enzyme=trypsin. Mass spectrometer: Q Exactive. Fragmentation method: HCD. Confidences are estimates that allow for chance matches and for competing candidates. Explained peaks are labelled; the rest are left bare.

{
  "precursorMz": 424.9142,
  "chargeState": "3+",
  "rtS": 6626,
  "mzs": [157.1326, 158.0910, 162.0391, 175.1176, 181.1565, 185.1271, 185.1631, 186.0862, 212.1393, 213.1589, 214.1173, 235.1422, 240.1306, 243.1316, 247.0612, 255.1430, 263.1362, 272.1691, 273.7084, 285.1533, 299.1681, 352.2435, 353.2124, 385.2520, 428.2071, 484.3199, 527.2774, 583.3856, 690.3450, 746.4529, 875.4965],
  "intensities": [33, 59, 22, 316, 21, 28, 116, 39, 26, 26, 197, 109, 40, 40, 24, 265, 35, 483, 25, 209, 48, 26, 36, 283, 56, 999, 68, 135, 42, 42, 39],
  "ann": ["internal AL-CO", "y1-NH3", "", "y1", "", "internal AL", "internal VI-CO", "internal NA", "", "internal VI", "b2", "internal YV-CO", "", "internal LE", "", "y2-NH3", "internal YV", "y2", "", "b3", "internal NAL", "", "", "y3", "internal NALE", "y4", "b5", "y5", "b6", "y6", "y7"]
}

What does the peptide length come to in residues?
Residue count: 11.

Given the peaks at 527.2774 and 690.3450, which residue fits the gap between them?
Gap: 163.0676 | Match: tyrosine (Y) | Residue mass: 163.0633

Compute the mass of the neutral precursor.
From (m/z − 1.00728) × 3 we get 1271.721 Da.

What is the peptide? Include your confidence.
VNALEYVVIPR
How sure: 99%

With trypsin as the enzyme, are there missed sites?
The peptide contains none.

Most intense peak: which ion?
The peak at m/z 484.3199 is assigned to y4, which represents the last 4 residues (VIPR), charge 1+.

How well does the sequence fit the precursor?
Referenced to the computed m/z of 424.9152, the error is -2.4 ppm.